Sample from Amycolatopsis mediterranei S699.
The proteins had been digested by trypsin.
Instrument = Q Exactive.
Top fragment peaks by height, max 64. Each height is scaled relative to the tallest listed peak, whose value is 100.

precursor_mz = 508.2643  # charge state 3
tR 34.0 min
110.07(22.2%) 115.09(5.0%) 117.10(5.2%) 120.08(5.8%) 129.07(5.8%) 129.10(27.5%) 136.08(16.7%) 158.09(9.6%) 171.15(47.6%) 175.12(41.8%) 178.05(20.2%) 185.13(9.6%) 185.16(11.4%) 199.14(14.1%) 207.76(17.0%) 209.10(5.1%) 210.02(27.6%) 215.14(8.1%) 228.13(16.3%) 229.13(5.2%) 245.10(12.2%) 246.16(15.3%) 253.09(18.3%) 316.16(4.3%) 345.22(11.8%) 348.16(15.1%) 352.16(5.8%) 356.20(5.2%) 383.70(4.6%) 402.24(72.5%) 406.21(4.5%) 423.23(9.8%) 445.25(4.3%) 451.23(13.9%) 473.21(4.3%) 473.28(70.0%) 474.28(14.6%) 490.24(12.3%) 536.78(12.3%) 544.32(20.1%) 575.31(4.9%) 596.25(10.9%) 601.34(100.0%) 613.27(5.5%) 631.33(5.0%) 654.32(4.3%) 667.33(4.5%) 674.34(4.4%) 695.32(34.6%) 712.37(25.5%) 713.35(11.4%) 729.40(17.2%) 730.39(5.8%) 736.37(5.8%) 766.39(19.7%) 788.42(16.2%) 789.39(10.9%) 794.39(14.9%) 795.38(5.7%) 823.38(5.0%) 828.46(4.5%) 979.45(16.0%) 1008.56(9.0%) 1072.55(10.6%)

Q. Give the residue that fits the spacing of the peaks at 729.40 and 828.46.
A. Delta = 99.06; match: valine (V) (residue mass 99.07).

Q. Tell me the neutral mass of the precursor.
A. Subtract 1.00728 from the m/z and multiply the result by 3: 1521.771 Da.

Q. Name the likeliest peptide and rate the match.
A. VVDHPM[+15.9949]VQGAAGVAR
Estimated confidence: high
Competing matches: none close

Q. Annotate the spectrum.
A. 175.12 y1, 246.16 y2, 345.22 y3, 402.24 y4, 473.28 y5, 544.32 y6, 601.34 y7, 729.40 y8, 828.46 y9, 1072.55 y11, 536.78 y11++, 199.14 b2, 451.23 b4, 695.32 b6, 348.16 b6++, 794.39 b7, 490.24 b9++, 158.09 y1-NH3, 229.13 y2-NH3, 1008.56 y11-CH4SO, 171.15 a2, 423.23 a4, 766.39 a7, 129.07 int GA, 228.13 int VQ, 245.10 int PM[+15.9949], 253.09 int DH, 352.16 int VDH, 356.20 int VQGA, 110.07 imm. H

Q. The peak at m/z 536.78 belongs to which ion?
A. m/z 536.78: y11++, the last 11 residues (PMVQGAAGVAR), charge 2+.

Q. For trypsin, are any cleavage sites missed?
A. The peptide contains none.

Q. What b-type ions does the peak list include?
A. b2, b4, b6, b7 and b9.

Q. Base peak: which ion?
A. The ion at m/z 601.34 is y7, corresponding to the last 7 residues (GAAGVAR), charge 1+.